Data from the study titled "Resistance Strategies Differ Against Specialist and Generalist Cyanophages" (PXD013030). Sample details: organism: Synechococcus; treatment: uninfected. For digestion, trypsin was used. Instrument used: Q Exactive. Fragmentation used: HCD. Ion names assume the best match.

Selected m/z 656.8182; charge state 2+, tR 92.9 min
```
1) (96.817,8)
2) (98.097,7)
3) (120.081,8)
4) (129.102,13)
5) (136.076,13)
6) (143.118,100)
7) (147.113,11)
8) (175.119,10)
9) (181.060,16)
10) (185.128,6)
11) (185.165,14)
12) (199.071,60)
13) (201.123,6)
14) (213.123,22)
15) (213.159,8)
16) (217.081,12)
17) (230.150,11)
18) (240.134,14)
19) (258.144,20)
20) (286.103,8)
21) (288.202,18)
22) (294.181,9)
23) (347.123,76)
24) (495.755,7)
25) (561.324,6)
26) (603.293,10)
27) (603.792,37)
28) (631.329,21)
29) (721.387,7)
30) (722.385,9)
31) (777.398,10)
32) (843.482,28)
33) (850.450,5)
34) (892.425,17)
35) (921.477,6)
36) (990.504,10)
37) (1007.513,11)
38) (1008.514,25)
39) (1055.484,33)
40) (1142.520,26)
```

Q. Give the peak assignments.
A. 147.113 y1, 561.324 y5, 777.398 y7, 892.425 y8, 1055.484 y9, 1142.520 y10, 258.144 b2, 129.102 y1-18, 240.134 b2-18, 143.118 a1, 230.150 a2, 136.076 imm. Y

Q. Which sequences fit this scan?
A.
1. (+57.02)-LSYDTDATIEK (confidence 85%)